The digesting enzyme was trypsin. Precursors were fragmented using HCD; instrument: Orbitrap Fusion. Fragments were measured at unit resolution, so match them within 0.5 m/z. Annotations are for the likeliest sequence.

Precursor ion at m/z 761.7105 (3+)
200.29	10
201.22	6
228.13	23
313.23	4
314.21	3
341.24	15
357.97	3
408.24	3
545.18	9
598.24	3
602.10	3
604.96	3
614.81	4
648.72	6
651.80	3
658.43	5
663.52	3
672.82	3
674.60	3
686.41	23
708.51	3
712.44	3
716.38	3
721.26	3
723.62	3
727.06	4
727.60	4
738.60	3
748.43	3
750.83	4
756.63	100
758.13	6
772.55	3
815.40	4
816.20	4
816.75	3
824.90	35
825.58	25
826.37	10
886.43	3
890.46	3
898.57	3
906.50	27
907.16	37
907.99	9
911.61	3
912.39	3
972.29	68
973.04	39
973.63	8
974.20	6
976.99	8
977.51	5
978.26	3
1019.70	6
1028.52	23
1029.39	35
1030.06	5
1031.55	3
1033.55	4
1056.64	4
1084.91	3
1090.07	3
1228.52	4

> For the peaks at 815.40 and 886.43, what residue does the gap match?
They sit 71.03 apart, and that matches alanine (A) (residue mass 71.04).

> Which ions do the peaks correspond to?
a2: 200.29
b2: 228.13
a3: 313.23
b3: 341.24
y11^2: 614.81
y18^3: 686.41
y14^2: 756.63
b6: 772.55
y7: 815.40
y15^2: 824.90
y8: 886.43
b16^2: 890.46
y16^2: 906.50
y17^2: 972.29
y18^2: 1028.52
y11: 1228.52

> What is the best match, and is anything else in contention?
NLLMYHPADRGEAPLTEAER
Confidence: near certain

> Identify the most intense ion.
mz=756.63; ion=y14^2; description=the last 14 residues (PADRGEAPLTEAER), charge 2+

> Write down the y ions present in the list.
y7, y8, y11, y14, y15, y16, y17 and y18.

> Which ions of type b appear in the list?
b2, b3, b6 and b16.